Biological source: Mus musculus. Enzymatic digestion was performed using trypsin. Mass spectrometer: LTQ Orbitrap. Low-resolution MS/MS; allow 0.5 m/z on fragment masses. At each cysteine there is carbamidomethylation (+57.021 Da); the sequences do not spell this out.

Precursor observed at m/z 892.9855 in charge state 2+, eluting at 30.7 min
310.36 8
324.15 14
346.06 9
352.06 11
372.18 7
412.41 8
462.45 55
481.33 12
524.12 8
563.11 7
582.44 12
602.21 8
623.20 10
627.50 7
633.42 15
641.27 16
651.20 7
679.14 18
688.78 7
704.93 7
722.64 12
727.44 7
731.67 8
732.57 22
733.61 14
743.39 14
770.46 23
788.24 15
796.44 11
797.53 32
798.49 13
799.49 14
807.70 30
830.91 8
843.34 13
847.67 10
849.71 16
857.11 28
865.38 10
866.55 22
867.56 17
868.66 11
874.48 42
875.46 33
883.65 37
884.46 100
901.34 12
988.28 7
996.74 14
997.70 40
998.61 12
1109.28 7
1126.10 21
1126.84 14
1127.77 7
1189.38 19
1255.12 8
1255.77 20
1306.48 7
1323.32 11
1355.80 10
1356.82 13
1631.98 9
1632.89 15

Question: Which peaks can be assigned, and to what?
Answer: 462.45 = y4, 641.27 = b6-H2O, 679.14 = y12^2+, 743.39 = y13^2+, 770.46 = b7-H2O, 788.24 = b7, 797.53 = y7, 798.49 = y7 isotope, 866.55 = y8-H2O, 883.65 = p-H2O^2+, 901.34 = b8, 988.28 = b9, 997.70 = y9, 998.61 = y9 isotope, 1126.84 = y10, 1127.77 = y10 isotope, 1189.38 = b11, 1255.77 = y11, 1306.48 = b12-NH3, 1356.82 = y12, 1632.89 = b15

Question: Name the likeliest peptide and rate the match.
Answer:
#1 VAEETEEISSNK(+6)PLVK(+6) (very high)

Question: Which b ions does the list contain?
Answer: b7, b8, b9, b11 and b15.